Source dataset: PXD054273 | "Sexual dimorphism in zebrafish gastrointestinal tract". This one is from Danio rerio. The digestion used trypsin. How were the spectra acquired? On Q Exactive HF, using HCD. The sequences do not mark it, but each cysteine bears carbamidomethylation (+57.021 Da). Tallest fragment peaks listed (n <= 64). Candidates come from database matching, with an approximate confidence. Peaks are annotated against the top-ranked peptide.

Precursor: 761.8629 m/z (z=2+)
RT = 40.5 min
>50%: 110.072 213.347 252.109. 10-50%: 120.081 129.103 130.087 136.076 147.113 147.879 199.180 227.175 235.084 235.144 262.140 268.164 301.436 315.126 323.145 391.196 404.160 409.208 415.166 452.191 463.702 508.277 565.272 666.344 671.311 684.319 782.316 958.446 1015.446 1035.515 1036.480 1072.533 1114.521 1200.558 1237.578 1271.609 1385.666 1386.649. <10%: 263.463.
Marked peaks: 147.113 y1; 262.140 y2; 409.208 y3; 508.277 y4; 666.344 y6; 958.446 y8; 1200.558 y10; 1271.609 y11; 1385.666 y12; 252.109 b2; 323.145 b3; 452.191 b4; 565.272 b5; 1015.446 b9; 1114.521 b10; 129.103 y1-H2O; 130.087 y1-NH3; 391.196 y3-H2O; 684.319 y12-H2O²⁺; 235.084 b2-NH3; 463.702 b8-H2O²⁺; 110.072 immonium H; 120.081 immonium F; 136.076 immonium Y
Hits:
  HNAEIYESAVFDK 99%
Chemical formula: C68H99N17O23
Monoisotopic mass: 1521.7100 Da
Precursor error: +0.8 ppm
Bond coverage: 10 of 12
From protein: H-2 class II histocompatibility antigen, E-S beta chain isoform X1 (mhc2d4b, A0A1L1QZR0)
Position in protein: 95-107
Stretches of unproven order: Y6-E7, S8-A9